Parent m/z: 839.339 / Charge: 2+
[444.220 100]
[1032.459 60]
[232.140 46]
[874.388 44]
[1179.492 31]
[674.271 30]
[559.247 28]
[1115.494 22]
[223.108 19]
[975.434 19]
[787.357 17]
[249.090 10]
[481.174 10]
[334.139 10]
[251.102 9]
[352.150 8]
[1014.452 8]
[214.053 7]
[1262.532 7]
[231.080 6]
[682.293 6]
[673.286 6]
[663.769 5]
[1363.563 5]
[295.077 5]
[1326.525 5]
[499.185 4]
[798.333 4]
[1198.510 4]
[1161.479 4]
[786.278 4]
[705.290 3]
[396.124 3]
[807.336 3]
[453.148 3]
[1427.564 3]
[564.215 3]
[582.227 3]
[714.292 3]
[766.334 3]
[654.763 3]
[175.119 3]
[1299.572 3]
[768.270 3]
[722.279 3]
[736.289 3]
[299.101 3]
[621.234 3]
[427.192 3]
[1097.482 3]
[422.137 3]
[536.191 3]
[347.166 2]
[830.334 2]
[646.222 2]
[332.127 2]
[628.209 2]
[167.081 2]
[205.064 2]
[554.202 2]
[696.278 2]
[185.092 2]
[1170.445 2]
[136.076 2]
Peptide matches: {"SYTM[Oxidation]M[Oxidation]GTSIDDPDGR": "almost certain, 99%"}
Modified residues: oxidation on M4 and oxidation on M5 | Molecular formula: C66H104N18O29S2 | Explained intensity: 89% | Protein match: Kinesin-like protein (SMACR_04781, A0A8S9A8R2) | Residues: 92-106 | Stretches of unproven order: S1-Y2
Ion assignments:
- y1, 175.12
- y2, 232.14
- y3, 347.17
- y4, 444.22
- y5, 559.25
- y6, 674.27
- y7, 787.36
- y8, 874.39
- y9, 975.43
- y10, 1032.46
- y11, 1179.49
- y12, 1326.53
- y12++, 663.77
- y13, 1427.56
- y13++, 714.29
- b2, 251.10
- b3, 352.15
- b4, 499.19
- b5, 646.22
- y4-NH3, 427.19
- y10-H2O, 1014.45
- y11-CH4SO, 1115.49
- y11-H2O, 1161.48
- y12-CH4SO, 1262.53
- y12-H2O++, 654.76
- y13-CH4SO++, 682.29
- y13-H2O++, 705.29
- b3-H2O, 334.14
- b4-H2O, 481.17
- b5-H2O, 628.21
- b7-H2O, 786.28
- a2, 223.11
- precursor-CH4SO++, 807.34
- precursor-H2O++, 830.33
- internal-M[Oxidation]G, 205.06
- internal-TM[Oxidation]-H2O, 231.08
- internal-TM[Oxidation], 249.09
- internal-M[Oxidation]M[Oxidation], 295.08
- internal-TM[Oxidation]M[Oxidation], 396.12
- internal-TM[Oxidation]M[Oxidation]G, 453.15
- imm(Y), 136.08

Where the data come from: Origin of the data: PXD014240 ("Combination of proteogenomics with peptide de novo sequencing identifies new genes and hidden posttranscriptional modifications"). The sample was prepared from Sordaria macrospora. Peptides were produced with trypsin as the protease.